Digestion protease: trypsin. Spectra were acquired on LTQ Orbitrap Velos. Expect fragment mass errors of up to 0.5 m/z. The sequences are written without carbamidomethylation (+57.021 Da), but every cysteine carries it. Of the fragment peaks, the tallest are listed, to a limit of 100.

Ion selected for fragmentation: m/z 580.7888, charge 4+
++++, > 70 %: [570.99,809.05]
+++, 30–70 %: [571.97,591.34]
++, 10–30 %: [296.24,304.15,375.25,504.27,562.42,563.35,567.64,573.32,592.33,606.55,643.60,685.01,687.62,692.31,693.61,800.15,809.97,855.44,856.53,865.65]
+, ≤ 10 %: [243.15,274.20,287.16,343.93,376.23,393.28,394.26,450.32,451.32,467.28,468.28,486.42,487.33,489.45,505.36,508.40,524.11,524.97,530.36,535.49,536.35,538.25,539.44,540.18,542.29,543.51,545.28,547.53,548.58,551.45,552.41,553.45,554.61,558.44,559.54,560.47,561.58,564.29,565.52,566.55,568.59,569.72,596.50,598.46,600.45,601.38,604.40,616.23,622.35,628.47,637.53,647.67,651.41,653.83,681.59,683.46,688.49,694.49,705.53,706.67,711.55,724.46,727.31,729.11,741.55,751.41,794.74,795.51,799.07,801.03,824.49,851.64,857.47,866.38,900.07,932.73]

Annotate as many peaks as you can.
243.15 b_2
274.20 y_2
296.24 y_5^2
375.25 y_3
376.23 y_3 isotope
504.27 y_4
505.36 y_4 isotope
570.99 y_10-H2O^2
591.34 y_5
592.33 y_5 isotope
604.40 b_5
685.01 y_12-H2O^2
693.61 y_18^3 or y_12^2
705.53 b_6
809.05 b_14^2
856.53 b_15-H2O^2
865.65 b_15^2

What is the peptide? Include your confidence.
IETLFTNDLDHGPYISETVR
Conf.: 99%

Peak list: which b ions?
b2, b5, b6, b14 and b15.